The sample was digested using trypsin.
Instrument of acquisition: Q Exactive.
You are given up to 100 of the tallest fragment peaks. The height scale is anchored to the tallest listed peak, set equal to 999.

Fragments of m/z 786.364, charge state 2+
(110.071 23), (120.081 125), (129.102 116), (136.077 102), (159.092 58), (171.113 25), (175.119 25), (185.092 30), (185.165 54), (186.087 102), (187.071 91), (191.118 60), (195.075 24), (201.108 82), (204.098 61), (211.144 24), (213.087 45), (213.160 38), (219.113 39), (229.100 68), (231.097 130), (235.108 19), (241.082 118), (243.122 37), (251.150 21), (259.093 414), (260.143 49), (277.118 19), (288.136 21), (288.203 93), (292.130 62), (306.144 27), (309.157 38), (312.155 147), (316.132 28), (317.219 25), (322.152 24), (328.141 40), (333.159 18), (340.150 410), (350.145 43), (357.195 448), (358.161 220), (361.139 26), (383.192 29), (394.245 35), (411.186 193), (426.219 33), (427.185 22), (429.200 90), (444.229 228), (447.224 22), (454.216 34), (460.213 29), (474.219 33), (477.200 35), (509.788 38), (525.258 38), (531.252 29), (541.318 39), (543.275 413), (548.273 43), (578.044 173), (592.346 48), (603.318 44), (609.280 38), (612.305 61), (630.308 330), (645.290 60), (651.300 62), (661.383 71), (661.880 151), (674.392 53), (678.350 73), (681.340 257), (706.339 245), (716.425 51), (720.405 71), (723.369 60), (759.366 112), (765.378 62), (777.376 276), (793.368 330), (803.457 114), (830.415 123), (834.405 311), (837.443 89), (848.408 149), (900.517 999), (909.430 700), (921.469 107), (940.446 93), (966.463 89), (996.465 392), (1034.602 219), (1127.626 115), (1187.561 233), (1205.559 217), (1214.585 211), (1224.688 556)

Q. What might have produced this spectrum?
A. EEVAFSPMKWYQG (almost certain, 99%)

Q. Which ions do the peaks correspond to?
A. [(909.43, "y7+"), (357.20, "internal-PMK"), (259.09, "b2+"), (543.28, "internal-PMKW"), (340.15, "b3-H2O+"), (996.47, "y8+"), (681.34, "y5+"), (706.34, "internal-PMKWY"), (1187.56, "b10-H2O+"), (444.23, "internal-SPMK"), (358.16, "b3+"), (1205.56, "b10+"), (1214.59, "y10+"), (411.19, "b4-H2O+"), (231.10, "a2+"), (120.08, "immonium F"), (241.08, "b2-H2O+"), (186.09, "y2-H2O+"), (136.08, "immonium Y"), (187.07, "y2-NH3+"), (429.20, "b4+"), (204.10, "y2+"), (645.29, "b6-H2O+"), (159.09, "immonium W"), (316.13, "internal-SPM"), (306.14, "internal-AFS"), (447.22, "internal-EVAF"), (288.14, "internal-AFS-H2O")]

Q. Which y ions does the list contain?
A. y2, y5, y7, y8 and y10.

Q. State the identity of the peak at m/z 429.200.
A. mz=429.200; ion=b4+; description=the first 4 residues (EEVA), charge 1+

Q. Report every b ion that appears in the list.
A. b2, b3, b4 and b10.